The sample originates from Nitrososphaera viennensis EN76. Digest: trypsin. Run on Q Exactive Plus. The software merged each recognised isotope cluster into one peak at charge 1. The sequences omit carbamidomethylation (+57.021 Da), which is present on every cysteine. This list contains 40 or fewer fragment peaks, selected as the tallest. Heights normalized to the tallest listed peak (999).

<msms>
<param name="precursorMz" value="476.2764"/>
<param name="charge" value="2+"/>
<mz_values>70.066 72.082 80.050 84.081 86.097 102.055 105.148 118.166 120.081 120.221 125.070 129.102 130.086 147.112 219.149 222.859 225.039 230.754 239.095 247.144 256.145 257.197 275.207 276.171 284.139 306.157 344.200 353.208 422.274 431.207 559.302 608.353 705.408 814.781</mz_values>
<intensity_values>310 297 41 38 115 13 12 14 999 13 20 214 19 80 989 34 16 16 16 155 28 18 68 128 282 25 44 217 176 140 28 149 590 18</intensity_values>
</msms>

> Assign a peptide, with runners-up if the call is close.
1) FVPWFKK	99%

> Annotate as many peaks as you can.
147.112 = y1 +K, 275.207 = y2 +K, 422.274 = y3 +F, 608.353 = y4 +W, 705.408 = y5 +P, 353.208 = y5++, 247.144 = b2 +FV, 344.200 = b3 +P, 129.102 = y1-H2O, 130.086 = y1-NH3, 257.197 = y2-H2O, 219.149 = a2, 256.145 = int PW-CO, 276.171 = int FK, 284.139 = int PW, 431.207 = int PWF, 559.302 = int PWFK, 70.066 = immonium P, 72.082 = immonium V, 84.081 = immonium K-NH3, 120.081 = immonium F

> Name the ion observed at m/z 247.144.
The signal at m/z 247.144 is annotated b2: the first 2 residues (FV), charge 1+.

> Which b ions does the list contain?
b2 and b3.